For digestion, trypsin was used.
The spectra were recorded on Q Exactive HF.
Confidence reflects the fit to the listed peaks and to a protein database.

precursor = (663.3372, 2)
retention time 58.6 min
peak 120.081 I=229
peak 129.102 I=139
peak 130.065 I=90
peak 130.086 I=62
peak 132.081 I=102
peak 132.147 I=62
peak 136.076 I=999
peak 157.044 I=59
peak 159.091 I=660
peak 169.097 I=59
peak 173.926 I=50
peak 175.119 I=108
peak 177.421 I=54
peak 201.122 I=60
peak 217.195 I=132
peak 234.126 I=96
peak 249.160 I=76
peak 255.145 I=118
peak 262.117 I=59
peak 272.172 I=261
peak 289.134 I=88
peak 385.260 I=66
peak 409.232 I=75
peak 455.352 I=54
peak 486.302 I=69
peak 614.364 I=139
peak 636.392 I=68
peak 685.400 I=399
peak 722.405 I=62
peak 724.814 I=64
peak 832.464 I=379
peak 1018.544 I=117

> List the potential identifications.
- SGYWFAQTLPR (confidence 0.99)

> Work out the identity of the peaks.
ion	m/z
y1	175.12
y2	272.17
y3	385.26
y4	486.30
y5	614.36
y6	685.40
y7	832.46
y8	1018.54
y2-NH3	255.15
imm. F	120.08
imm. Y	136.08
imm. W	159.09